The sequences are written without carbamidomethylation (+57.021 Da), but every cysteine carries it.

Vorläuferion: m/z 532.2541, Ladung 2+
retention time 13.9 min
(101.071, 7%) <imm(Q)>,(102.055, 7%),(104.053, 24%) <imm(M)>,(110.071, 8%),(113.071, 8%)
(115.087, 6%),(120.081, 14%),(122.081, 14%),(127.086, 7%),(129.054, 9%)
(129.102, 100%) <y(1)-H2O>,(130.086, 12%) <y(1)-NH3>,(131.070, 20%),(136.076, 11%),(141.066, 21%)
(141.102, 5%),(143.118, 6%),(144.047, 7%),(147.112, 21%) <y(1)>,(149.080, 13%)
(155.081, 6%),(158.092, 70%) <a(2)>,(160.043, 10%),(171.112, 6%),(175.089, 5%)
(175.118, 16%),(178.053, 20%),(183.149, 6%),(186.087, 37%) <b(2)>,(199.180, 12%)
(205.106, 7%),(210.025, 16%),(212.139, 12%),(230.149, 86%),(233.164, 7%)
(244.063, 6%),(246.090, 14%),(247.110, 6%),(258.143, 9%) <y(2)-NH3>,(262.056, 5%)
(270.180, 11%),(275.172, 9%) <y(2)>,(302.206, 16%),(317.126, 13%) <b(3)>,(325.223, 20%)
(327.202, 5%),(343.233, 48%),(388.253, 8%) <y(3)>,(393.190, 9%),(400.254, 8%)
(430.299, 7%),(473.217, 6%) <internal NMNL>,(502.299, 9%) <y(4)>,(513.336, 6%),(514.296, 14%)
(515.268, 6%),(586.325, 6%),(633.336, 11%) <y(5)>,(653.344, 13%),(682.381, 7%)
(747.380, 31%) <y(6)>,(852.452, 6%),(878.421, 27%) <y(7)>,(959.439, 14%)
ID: NAMNMNLQK - firm
Formula: C42H74N14O14S2; Error: -1.3 ppm; Explained intensity: 40%; Backbone bonds with an ion: 7 of 8; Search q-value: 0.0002; From protein: Ciliary microtubule inner protein 4 (Cimip4, Q9D9J2); Taxon: Mus musculus; Stretches of unproven order: N1-A2

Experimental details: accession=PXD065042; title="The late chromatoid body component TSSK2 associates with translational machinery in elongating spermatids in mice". Organism: Mus musculus. Sample details: strain: C57BL/6; material: testis lysate; treatment: anti-TSSK2 immunoprecipitation; extract: co-immunoprecipitation on Protein G beads. Peptides were generated by digestion with trypsin. MS2 spectra: HCD, acquired on Q Exactive HF.